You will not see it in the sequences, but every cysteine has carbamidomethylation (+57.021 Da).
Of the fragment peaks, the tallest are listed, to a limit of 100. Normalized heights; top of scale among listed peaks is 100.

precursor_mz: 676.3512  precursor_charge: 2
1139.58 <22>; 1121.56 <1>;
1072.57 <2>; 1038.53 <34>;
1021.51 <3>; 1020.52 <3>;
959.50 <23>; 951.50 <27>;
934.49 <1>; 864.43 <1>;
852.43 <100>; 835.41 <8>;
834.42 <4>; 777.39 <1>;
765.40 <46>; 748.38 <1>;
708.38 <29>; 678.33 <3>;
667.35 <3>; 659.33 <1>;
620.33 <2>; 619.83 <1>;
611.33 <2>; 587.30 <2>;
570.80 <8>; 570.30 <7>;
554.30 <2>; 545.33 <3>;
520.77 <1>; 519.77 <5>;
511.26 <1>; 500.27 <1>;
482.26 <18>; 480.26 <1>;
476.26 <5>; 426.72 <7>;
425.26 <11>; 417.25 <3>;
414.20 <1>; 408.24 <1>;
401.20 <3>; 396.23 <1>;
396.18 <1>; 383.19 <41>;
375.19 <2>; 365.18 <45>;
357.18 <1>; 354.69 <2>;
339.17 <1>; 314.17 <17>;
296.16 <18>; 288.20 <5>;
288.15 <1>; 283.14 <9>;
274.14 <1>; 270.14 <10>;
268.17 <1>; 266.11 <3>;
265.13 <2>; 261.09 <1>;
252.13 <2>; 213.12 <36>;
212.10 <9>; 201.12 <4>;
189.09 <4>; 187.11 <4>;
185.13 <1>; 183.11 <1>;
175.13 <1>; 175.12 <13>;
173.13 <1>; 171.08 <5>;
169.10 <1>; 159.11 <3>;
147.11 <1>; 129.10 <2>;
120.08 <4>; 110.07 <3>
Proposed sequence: (ac)-AVTSVSGPGEHLR [very strong, 99%]
Mods: acetylation on the N-terminus; Chemical formula: C57H94N18O20; Calculated mass: 1350.6892 Da; Bond coverage: 12 of 12; Protein: Thrombospondin-3 (THBS3, P49746); Position in protein: 834-846; Taxon: Homo sapiens; Order taken from the database: none
Matched peaks: H immonium at 110.07, internal SV-CO at 159.11, internal SV-H2O at 169.10, internal TS-H2O at 171.08, internal VT-CO at 173.13, y_1 at 175.12, internal VT-H2O at 183.11, a_2 at 185.13, internal SV at 187.11, internal TS at 189.09, internal VT at 201.12, internal GPG at 212.10, b_2 at 213.12, internal VTS-H2O at 270.14, internal SVS at 274.14, internal VTS at 288.15, y_2 at 288.20, b_3-H2O at 296.16, b_3 at 314.17, y_6²⁺ at 354.69, internal TSVS at 375.19, b_4-H2O at 383.19, b_4 at 401.20, y_3-NH3 at 408.24, y_3 at 425.26, y_8²⁺ at 426.72, y_9²⁺ at 476.26, b_5-H2O at 482.26, b_5 at 500.27, y_10-NH3²⁺ at 511.26, y_10²⁺ at 519.77, y_4 at 554.30, y_11²⁺ at 570.30, y_11²⁺ iso1 at 570.80, b_6 at 587.30, y_5 at 611.33, y_12²⁺ at 619.83, y_12²⁺ iso1 at 620.33, precursor-H2O²⁺ at 667.35, y_6 at 708.38, y_7 at 765.40, y_8-H2O at 834.42, y_8-NH3 at 835.41, y_8 at 852.43, y_9 at 951.50, y_10-H2O at 1020.52, y_10-NH3 at 1021.51, y_10 at 1038.53, y_11-H2O at 1121.56, y_11 at 1139.58

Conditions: The origin of the sample is Homo sapiens. Proteins were proteolysed with trypsin. The data were collected using HCD fragmentation.